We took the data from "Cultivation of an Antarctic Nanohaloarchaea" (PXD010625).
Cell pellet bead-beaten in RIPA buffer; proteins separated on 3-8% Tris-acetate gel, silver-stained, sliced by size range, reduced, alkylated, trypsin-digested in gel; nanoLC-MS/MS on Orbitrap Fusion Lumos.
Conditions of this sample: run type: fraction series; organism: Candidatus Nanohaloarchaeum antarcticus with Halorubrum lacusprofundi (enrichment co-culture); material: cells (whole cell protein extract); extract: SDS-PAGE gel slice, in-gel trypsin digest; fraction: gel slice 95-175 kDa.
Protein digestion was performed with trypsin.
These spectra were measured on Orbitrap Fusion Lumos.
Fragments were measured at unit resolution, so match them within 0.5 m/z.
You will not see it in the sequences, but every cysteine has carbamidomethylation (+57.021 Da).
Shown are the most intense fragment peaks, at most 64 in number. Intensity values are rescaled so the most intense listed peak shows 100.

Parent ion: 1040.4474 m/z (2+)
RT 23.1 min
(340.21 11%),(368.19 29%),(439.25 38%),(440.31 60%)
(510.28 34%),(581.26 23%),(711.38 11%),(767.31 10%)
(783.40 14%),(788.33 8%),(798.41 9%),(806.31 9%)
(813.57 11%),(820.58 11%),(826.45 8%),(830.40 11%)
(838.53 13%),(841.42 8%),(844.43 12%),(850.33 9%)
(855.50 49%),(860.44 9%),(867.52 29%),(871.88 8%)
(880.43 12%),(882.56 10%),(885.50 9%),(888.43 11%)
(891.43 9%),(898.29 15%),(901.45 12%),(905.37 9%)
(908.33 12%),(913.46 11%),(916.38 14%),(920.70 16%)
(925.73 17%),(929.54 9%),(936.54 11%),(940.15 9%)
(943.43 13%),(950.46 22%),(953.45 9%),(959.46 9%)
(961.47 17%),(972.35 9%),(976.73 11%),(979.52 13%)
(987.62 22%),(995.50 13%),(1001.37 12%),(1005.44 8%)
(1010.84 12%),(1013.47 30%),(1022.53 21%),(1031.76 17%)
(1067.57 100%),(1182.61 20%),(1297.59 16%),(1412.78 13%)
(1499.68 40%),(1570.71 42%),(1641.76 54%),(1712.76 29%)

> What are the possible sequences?
[Acetyl]-STHAAASDDDPDGSAAEPPAR
How sure: firm
Next best: none in contention

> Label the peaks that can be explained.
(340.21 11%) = a3,(368.19 29%) = b3,(439.25 38%) = b4,(440.31 60%) = y4
(510.28 34%) = b5,(581.26 23%) = b6,(711.38 11%) = y7,(767.31 10%) = ?
(783.40 14%) = b8,(788.33 8%) = ?,(798.41 9%) = y8,(806.31 9%) = ?
(813.57 11%) = ?,(820.58 11%) = ?,(826.45 8%) = ?,(830.40 11%) = ?
(838.53 13%) = y9-NH3,(841.42 8%) = ?,(844.43 12%) = ?,(850.33 9%) = ?
(855.50 49%) = y9,(860.44 9%) = ?,(867.52 29%) = ?,(871.88 8%) = ?
(880.43 12%) = b9-H2O,(882.56 10%) = ?,(885.50 9%) = ?,(888.43 11%) = ?
(891.43 9%) = ?,(898.29 15%) = b9,(901.45 12%) = ?,(905.37 9%) = ?
(908.33 12%) = ?,(913.46 11%) = ?,(916.38 14%) = ?,(920.70 16%) = ?
(925.73 17%) = y19^2+,(929.54 9%) = ?,(936.54 11%) = ?,(940.15 9%) = ?
(943.43 13%) = ?,(950.46 22%) = ?,(953.45 9%) = y10-NH3 or b20^2+,(959.46 9%) = ?
(961.47 17%) = ?,(972.35 9%) = ?,(976.73 11%) = ?,(979.52 13%) = ?
(987.62 22%) = ?,(995.50 13%) = b10-H2O,(1001.37 12%) = ?,(1005.44 8%) = ?
(1010.84 12%) = ?,(1013.47 30%) = b10,(1022.53 21%) = ?,(1031.76 17%) = precursor-H2O^2+
(1067.57 100%) = y11,(1182.61 20%) = y12,(1297.59 16%) = y13,(1412.78 13%) = y14
(1499.68 40%) = y15,(1570.71 42%) = y16,(1641.76 54%) = y17,(1712.76 29%) = y18

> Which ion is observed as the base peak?
At m/z 1067.57 the ion is y11, which denotes the last 11 residues (PDGSAAEPPAR), charge 1+.

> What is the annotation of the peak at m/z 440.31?
The signal at m/z 440.31 is annotated y4: the last 4 residues (PPAR), charge 1+.

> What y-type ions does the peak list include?
y4, y7, y8, y9, y11, y12, y13, y14, y15, y16, y17, y18 and y19.